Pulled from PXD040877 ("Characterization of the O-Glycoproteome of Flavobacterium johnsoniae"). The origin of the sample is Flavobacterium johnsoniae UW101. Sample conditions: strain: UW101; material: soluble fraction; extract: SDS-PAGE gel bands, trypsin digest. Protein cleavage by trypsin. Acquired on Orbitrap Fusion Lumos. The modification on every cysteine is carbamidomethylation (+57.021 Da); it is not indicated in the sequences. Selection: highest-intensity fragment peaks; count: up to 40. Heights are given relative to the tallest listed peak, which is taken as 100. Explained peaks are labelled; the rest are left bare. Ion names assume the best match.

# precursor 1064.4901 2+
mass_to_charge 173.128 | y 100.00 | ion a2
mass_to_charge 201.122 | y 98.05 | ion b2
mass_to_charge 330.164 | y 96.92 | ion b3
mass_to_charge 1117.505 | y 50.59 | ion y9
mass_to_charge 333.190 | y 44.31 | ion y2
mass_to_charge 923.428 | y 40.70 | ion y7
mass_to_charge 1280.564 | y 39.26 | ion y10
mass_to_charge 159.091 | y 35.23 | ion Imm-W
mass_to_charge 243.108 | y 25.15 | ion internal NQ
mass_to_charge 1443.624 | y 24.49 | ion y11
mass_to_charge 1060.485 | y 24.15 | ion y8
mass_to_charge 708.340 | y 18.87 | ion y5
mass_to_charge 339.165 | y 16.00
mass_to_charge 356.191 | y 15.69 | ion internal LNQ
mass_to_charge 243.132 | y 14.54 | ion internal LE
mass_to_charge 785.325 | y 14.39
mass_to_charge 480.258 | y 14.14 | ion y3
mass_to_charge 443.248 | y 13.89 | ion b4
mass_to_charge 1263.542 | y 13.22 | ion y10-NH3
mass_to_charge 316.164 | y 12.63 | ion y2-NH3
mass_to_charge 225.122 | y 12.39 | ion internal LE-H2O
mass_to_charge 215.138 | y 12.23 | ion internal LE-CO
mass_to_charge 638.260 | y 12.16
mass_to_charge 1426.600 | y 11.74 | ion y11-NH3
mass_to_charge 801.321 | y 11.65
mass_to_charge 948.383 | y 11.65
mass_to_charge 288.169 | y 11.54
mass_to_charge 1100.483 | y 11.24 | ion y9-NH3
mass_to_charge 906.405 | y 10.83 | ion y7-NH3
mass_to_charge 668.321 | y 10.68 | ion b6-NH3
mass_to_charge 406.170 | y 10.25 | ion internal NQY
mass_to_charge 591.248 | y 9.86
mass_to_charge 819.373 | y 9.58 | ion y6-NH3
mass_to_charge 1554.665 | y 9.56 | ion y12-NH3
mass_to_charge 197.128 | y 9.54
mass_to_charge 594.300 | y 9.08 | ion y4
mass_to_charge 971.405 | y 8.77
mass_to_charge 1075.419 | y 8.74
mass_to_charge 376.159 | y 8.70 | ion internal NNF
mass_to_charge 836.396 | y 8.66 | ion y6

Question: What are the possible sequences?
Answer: SLELNQYYGHSQNNFWK (99%)

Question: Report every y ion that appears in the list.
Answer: y2, y3, y4, y5, y6, y7, y8, y9, y10 and y11.

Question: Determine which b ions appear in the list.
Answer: b2, b3 and b4.